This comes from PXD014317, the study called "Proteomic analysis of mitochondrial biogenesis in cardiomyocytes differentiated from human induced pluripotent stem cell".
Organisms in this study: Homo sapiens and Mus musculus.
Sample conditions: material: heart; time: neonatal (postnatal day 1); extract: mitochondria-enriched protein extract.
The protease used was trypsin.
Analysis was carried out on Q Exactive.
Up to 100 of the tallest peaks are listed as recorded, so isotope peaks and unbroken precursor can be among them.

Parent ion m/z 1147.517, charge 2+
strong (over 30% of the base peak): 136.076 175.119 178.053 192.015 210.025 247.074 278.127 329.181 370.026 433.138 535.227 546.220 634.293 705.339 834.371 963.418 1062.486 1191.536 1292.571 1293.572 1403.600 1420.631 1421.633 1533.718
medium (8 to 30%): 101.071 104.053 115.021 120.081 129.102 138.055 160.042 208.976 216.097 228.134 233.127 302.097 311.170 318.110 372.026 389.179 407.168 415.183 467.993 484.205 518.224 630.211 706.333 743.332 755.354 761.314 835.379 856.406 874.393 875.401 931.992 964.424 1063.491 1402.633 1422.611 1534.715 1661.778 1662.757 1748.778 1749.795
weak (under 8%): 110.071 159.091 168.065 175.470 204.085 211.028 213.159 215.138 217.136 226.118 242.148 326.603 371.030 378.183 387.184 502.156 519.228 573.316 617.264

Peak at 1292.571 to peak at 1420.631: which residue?
The observed gap, 128.060, agrees with the residue mass of glutamine (Q), 128.059.

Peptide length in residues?
Residue count: 20.

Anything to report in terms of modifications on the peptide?
No modifications to list.

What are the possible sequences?
1) MDADLSQLQTEVEEAVQECR (secure)

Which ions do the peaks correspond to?
101.071: immonium Q
104.053: immonium M
175.119: y1
216.097: int. SQ
228.134: int. VQ
242.148: int. QL
247.074: b2
278.127: y2
302.097: int. DAD
311.170: int. LSQ-H2O
318.110: b3
329.181: int. LSQ
387.184: int. ADLS
407.168: y3
415.183: int. DADL
433.138: b4
518.224: a5
519.228: a5 13C
535.227: y4
546.220: b5
617.264: y5-NH3
634.293: y5
705.339: y6
761.314: b7
834.371: y7
835.379: y7 13C
874.393: b8
875.401: b8 13C
963.418: y8
964.424: y8 13C
1062.486: y9
1063.491: y9 13C
1191.536: y10
1292.571: y11
1293.572: y11 13C
1402.633: y12-H2O
1403.600: y12-NH3
1420.631: y12
1421.633: y12 13C
1533.718: y13
1534.715: y13 13C
1661.778: y14

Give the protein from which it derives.
Myosin-7 (MYH7, P12883, Homo sapiens), residues 1730 to 1749; it is shared, with other genes numbering 1.

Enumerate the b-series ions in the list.
b2, b3, b4, b5, b7 and b8.

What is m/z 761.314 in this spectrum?
The peak at m/z 761.314 is b7: the first 7 residues (MDADLSQ), charge 1+.